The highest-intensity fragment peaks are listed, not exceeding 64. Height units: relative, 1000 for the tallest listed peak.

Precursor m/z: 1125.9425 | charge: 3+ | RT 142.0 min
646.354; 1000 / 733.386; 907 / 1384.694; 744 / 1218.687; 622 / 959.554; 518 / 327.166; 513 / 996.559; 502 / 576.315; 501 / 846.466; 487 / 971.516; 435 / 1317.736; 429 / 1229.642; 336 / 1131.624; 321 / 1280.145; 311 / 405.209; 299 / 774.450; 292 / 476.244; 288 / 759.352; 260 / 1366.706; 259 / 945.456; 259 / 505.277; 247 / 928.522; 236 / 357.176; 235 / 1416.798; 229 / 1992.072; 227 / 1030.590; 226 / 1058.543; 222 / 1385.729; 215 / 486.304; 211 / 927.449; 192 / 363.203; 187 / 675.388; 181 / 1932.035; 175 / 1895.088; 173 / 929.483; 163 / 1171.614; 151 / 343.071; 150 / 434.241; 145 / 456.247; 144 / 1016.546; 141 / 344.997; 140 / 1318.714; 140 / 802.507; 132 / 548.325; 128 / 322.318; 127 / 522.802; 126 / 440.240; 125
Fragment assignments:
| m/z | ion |
|---|---|
| 405.21 | y3 |
| 476.24 | y4 |
| 646.35 | y6 |
| 733.39 | y7 |
| 846.47 | y8 |
| 959.55 | y9 |
| 1030.59 | y10 |
| 1131.62 | y11 |
| 1218.69 | y12 |
| 1317.74 | y13 |
| 1416.80 | y14 |
| 1895.09 | y20 |
| 996.56 | y21^2 |
| 357.18 | b4 |
| 456.25 | b5 |
| 759.35 | b8 |
| 945.46 | b10 |
| 1384.69 | b15 |
| 927.45 | b10-18 |
| 1366.71 | b15-18 |
| 327.17 | int(PSAA) |
| 363.20 | int(PPPA) |
| 434.24 | int(PPPAA) |
| 505.28 | int(PPPAAA) |
Call: VDAAVSTDVSPSAALPPPAAAAVVSTALLSGLATER, probability 90%
Modified residues: none
Calculated monoisotopic mass: 3374.7933 Da
Share of listed intensity explained: 65%
Backbone bonds with an ion: 17 of 35
Protein's organism: Leishmania tarentolae
Neutral mass: 3374.806 Da

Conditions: Species listed for the study: Leishmania tarentolae and Trypanosoma cruzi cruzi. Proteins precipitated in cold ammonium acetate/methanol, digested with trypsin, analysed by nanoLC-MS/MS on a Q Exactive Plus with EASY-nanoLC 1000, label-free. The sample was digested using trypsin. Ions fragmented via HCD.